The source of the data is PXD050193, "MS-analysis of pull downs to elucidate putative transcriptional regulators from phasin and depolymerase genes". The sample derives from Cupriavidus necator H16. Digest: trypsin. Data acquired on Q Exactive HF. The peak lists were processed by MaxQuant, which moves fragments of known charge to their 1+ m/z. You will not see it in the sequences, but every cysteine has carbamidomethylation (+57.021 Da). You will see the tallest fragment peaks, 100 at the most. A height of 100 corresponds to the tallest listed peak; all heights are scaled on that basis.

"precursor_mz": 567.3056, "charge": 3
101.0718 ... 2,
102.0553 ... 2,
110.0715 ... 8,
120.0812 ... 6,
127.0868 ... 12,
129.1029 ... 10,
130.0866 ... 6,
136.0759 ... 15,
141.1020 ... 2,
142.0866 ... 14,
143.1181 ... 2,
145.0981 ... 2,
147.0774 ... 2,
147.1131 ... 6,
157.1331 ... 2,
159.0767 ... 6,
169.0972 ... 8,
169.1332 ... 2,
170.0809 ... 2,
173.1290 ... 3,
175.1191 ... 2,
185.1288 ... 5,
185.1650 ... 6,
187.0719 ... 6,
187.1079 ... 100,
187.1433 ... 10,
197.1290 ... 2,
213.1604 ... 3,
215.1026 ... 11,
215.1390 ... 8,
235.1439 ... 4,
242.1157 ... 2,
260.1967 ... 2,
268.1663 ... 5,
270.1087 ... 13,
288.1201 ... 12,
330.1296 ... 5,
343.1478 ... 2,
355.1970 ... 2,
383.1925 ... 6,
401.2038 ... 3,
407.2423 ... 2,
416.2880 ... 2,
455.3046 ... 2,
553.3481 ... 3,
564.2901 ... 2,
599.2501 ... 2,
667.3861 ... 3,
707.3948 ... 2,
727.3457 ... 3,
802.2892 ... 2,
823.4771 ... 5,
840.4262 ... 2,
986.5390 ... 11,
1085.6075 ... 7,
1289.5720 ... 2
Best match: DVDATIVYGVNHGVLK (99%)
Modified residues: none
Formula: C76H122N20O24
Calculated monoisotopic mass: 1698.8941 Da
Error: +0.5 ppm
Bonds covered: 10 of 15
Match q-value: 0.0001
Neutral mass: 1698.895 Da
Fragment annotation: 147.1131 [y1+], 260.1967 [y2+], 416.2880 [y4+], 553.3481 [y5+], 667.3861 [y6+], 823.4771 [y8+], 986.5390 [y9+], 1085.6075 [y10+], 215.1026 [b2+], 330.1296 [b3+], 129.1029 [y1-H2O+], 130.0866 [y1-NH3+], 187.1079 [a2+], 159.0767 [int(DA-CO)], 185.1650 [int(IV-CO)], 187.0719 [int(DA)], 187.1433 [int(TI-CO)], 197.1290 [int(TI-H2O)], 213.1604 [int(IV)], 215.1390 [int(TI)], 270.1087 [int(DAT-H2O)], 288.1201 [int(DAT)], 401.2038 [int(DATI)], 407.2423 [int(HGVL)], 110.0715 [imm H], 136.0759 [imm Y]